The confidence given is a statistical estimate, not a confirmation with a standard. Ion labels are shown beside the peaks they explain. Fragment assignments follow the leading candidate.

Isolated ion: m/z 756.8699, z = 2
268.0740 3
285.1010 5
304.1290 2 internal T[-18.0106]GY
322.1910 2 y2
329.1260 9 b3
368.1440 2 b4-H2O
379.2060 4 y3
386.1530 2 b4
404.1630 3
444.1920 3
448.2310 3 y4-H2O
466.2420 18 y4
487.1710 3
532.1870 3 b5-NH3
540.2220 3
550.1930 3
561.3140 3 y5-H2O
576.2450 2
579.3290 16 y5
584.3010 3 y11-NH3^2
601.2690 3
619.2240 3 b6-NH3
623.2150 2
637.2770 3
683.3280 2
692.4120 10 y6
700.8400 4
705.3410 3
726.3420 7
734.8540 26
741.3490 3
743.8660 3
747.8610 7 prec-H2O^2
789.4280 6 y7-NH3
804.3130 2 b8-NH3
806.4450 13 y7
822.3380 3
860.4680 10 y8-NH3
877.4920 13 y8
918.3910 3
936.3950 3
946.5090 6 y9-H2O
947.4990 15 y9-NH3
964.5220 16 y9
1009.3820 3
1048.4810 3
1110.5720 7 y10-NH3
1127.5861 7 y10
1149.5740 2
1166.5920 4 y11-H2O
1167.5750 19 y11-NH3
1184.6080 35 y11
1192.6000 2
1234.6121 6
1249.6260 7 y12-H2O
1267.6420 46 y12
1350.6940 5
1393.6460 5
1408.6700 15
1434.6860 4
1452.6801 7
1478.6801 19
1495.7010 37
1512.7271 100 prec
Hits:
1) NMT[-18.0106]GYSANLISGFR - 0.90
Modified residues: dehydration on T3
Elemental formula: C66H101N19O20S
Monoisotopic mass: 1511.7191 Da
Precursor mass error: +4.1 ppm
Backbone bonds with an ion: 11 of 13
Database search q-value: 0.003
Protein match: SusC-like TonB-dependent receptor (Fjoh_0403, A5FMY7)
Protein's organism: Flavobacterium johnsoniae
Observed mass: 1511.725 Da
Residues the ladder does not order: N1-M2, F13-R14

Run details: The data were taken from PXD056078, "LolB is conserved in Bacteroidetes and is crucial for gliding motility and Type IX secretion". The sample is from Flavobacterium johnsoniae. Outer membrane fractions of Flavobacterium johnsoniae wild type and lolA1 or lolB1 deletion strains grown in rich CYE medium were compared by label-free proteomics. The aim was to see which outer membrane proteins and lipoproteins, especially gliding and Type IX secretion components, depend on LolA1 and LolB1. The protease here was trypsin. Instrument for these spectra: timsTOF Pro.